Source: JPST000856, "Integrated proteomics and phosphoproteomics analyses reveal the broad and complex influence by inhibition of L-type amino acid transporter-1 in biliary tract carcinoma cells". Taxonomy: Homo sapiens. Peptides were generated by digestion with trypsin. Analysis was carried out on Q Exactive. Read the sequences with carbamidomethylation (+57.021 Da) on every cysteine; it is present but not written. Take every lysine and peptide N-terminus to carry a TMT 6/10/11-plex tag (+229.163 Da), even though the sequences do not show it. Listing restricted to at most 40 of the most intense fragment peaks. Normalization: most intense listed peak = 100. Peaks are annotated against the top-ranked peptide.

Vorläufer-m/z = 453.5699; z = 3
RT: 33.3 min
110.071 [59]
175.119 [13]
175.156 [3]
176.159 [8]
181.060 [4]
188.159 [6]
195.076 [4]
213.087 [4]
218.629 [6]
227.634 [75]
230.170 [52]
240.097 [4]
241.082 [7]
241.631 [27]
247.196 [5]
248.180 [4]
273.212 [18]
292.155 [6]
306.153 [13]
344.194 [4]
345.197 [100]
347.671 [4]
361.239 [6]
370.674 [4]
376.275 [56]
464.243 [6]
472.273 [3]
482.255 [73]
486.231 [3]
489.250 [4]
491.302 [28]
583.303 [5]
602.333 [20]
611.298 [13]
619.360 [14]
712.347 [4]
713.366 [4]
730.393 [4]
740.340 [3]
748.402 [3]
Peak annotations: 376.275 y1 +K; 491.302 y2 +D; 619.360 y3 +Q; 748.402 y4 +E; 345.197 b1 +D; 482.255 b2 +H; 241.631 b2^2; 611.298 b3 +E; 306.153 b3^2; 740.340 b4 +E; 370.674 b4^2; 602.333 y3-17; 730.393 y4-18; 464.243 b2-18; 583.303 a3; 712.347 a4; 110.071 imm H; 230.170 cleaved tag
Rank 1: DHEEQDK
How sure: 0.99
Other possibilities: none
Formula: C51[13C]8H93N13[15N]2O21
Precursor mass error: -0.1 ppm
Share of listed intensity explained: 71%
Bonds covered: 6 of 6
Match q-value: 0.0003
Protein's organism: Homo sapiens
Order not fixed by the main ion series: none